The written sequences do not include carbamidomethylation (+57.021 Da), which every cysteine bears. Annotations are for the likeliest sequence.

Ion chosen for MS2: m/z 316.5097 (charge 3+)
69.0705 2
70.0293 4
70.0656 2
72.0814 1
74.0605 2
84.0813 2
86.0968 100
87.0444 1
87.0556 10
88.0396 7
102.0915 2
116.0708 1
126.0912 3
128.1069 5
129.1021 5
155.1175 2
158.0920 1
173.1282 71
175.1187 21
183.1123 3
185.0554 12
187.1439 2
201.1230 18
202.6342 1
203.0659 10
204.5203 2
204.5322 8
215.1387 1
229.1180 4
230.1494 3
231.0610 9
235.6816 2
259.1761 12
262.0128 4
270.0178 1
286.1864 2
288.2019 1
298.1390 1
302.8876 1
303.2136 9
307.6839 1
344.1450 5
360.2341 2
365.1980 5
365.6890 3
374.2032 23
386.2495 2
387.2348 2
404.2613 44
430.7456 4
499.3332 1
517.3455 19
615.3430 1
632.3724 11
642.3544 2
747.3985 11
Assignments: 175.1187 = y1+ +R | 303.2136 = y2+ +K | 404.2613 = y3+ +T | 202.6342 = y3++ | 517.3455 = y4+ +I | 259.1761 = y4++ | 632.3724 = y5+ +D | 747.3985 = y6+ +N[+0.9840] | 374.2032 = y6++ | 430.7456 = y7++ +L | 201.1230 = b2+ +SL | 158.0920 = y1-NH3+ | 286.1864 = y2-NH3+ | 386.2495 = y3-H2O+ | 387.2348 = y3-NH3+ | 499.3332 = y4-H2O+ | 615.3430 = y5-NH3+ | 307.6839 = y5-H2O++ | 365.1980 = y6-H2O++ | 365.6890 = y6-NH3++ | 183.1123 = b2-H2O+ | 298.1390 = b3-H2O+ | 173.1282 = a2+ | 187.1439 = int IT-CO | 203.0659 = int N[+0.9840]D-CO | 215.1387 = int IT | 229.1180 = int LN[+0.9840] | 230.1494 = int TK | 231.0610 = int N[+0.9840]D | 344.1450 = int LN[+0.9840]D | 74.0605 = T immonium | 84.0813 = K-NH3 immonium | 86.0968 = L/I immonium | 88.0396 = D immonium
Top hit: SLN[+0.9840]DITKR [99%]
Mods: deamidation on N3 | Calculated monoisotopic mass: 946.5084 Da | Mass error: -1.1 ppm | Intensity explained: 85% | Protein: ATP synthase peripheral stalk subunit OSCP, mitochondrial (Atp5po, Q9DB20) | Location: 91-98 | Species: Mus musculus | Measured neutral mass: 946.507 Da

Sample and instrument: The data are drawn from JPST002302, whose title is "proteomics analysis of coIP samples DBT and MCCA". The sample was prepared from Mus musculus. The sample: treatment: IgG control pull-down. Protease for the digest: trypsin. Instrument and fragmentation method: Q Exactive, HCD.